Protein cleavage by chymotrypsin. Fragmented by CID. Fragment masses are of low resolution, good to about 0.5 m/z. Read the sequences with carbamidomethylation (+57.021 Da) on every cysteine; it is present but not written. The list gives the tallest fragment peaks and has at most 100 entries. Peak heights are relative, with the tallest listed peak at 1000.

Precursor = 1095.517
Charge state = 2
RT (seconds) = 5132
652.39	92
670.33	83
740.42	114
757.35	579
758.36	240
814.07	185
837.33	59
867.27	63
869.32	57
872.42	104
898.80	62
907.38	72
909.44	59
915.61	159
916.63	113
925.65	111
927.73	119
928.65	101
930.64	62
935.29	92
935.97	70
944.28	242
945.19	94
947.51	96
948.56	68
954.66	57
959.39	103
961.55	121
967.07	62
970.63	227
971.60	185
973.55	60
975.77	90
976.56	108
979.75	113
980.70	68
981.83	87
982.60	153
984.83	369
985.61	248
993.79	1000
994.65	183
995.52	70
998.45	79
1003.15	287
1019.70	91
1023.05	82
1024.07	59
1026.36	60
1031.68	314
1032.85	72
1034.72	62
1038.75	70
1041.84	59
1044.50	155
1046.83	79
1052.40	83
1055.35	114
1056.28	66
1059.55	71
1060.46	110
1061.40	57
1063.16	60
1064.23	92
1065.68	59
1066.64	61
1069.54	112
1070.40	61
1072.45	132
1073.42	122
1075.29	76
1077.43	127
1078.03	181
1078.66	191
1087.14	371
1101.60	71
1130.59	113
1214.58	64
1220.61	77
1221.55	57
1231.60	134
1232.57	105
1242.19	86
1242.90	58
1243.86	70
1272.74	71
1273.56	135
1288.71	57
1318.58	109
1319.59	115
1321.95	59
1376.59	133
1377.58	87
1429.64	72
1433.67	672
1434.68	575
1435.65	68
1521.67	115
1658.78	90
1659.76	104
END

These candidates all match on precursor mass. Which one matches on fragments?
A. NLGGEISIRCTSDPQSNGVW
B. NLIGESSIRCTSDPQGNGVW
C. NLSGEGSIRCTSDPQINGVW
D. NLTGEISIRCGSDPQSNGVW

Answer: B (NLIGESSIRCTSDPQGNGVW). The b and y ions that match come to 6 for A, 19 for B, 9 for C and 8 for D.

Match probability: 99%
Assignments: 757.35 is y7, 758.36 is y7+i, 872.42 is y8, 925.65 is y17^2, 959.39 is y9, 970.63 is b9, 993.79 is b19^2, 1060.46 is y10, 1061.40 is y10+i, 1130.59 is b10, 1214.58 is b11-17, 1220.61 is y11, 1221.55 is y11+i, 1231.60 is b11, 1232.57 is b11+i, 1318.58 is b12, 1376.59 is y12, 1377.58 is y12+i, 1433.67 is b13, 1434.68 is b13+i, 1658.78 is b15, 1659.76 is b15+i